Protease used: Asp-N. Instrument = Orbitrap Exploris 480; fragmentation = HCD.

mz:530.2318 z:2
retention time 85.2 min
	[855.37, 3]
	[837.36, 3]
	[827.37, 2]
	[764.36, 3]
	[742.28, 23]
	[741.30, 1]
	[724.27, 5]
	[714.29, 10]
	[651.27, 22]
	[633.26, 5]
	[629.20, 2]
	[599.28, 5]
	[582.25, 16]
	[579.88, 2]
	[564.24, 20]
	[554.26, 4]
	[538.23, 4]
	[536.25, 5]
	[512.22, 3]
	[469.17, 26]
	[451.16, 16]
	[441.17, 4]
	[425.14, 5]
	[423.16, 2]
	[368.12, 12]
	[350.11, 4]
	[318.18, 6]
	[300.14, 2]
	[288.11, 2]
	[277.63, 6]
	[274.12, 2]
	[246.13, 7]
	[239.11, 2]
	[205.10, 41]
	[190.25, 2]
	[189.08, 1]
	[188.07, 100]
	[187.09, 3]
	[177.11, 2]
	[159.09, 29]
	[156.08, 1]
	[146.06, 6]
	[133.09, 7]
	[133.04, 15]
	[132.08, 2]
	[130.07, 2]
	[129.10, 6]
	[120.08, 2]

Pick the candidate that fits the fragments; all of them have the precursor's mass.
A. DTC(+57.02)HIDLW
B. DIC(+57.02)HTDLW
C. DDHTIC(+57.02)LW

Final answer: C, DDHTIC(+57.02)LW.

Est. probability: 99%
Peak identities: y1 = 205.10, y2 = 318.18, b3 = 368.12, b4 = 469.17, b5 = 582.25, b6 = 742.28, b7 = 855.37, y1-H2O = 187.09, b3-H2O = 350.11, b4-H2O = 451.16, b5-H2O = 564.24, b6-H2O = 724.27, b7-H2O = 837.36, a4 = 441.17, a5 = 554.26, a6 = 714.29, a7 = 827.37, int. HT = 239.11, int. IC(+57.02)-CO = 246.13, int. IC(+57.02) = 274.12, Imm-C(cam) = 133.04, Imm-W = 159.09